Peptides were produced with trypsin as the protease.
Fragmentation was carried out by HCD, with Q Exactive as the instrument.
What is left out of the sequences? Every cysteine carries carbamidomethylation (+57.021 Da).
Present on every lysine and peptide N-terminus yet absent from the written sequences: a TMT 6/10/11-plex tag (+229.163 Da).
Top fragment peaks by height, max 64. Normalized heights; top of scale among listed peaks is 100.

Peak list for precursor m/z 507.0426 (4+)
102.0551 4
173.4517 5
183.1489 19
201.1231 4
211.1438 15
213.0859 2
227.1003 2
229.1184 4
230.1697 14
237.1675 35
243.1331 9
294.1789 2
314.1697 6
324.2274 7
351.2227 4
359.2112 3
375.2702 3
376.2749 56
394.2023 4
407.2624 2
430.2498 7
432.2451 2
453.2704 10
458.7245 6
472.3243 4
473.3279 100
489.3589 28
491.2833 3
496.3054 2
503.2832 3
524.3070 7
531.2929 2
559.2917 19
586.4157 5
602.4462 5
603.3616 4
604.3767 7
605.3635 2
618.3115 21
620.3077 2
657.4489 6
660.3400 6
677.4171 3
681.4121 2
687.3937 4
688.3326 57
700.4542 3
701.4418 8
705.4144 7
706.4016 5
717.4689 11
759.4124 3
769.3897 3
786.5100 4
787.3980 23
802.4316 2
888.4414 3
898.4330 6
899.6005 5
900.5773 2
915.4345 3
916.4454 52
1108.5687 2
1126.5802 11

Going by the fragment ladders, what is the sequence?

The precursor, m/z 507.0426 with charge state 4+, has neutral mass 2024.141 Da.

y ions read from the C-terminal end; the starting point is water plus a proton (19.018):
y1 376.2749: +357.2571 = K(+229.16)
y2 473.3279: +97.0530 = P
y3 586.4157: +113.0878 = L/I
y4 657.4489: +71.0332 = A
From the final y ion to the whole peptide (MH+): 1367.70 = residues left unassigned

Reading the b ions from the N-terminus, with a proton (1.007) as the start:
b1 359.2112: +358.2039 = E with the terminal +229.16
b2 430.2498: +71.0386 = A
b3 559.2917: +129.0419 = E
b4 688.3326: +129.0409 = E
b5 787.3980: +99.0654 = V
b6 916.4454: +129.0474 = E
b8 1126.5802: +210.1348 = a gap consistent with L/I + P

Across the two ladders, b 1126.5802 to the complement of y 657.4489: 242.13 = a gap consistent with E + L/I

What the steps support is EAEEVE[gap 210.1348][gap 242.13]ALPK; they leave the rest open. Mass does not tell L from I, so L stands for either.

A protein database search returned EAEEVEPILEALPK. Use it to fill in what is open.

210.1348 Da is PI, whose residues add up to 210.137.
242.13 Da is LE, whose residues add up to 242.127.
Peptide mass: 2024.145 Da (calculated).

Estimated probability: 99%
Assignments: 376.2749 = y1, 473.3279 = y2, 237.1675 = y2(2+), 586.4157 = y3, 657.4489 = y4, 359.2112 = b1, 430.2498 = b2, 559.2917 = b3, 688.3326 = b4, 787.3980 = b5, 916.4454 = b6, 1126.5802 = b8, 769.3897 = b5-H2O, 898.4330 = b6-H2O, 1108.5687 = b8-H2O, 531.2929 = a3, 660.3400 = a4, 759.4124 = a5, 183.1489 = int PI-CO, 201.1231 = int EV-CO, 211.1438 = int PI, 227.1003 = int EP, 229.1184 = int EV, 243.1331 = int LE, 314.1697 = int LEA, 324.2274 = int PIL, 453.2704 = int EPIL, 524.3070 = int PILEA, 102.0551 = immonium E, 230.1697 = whole tag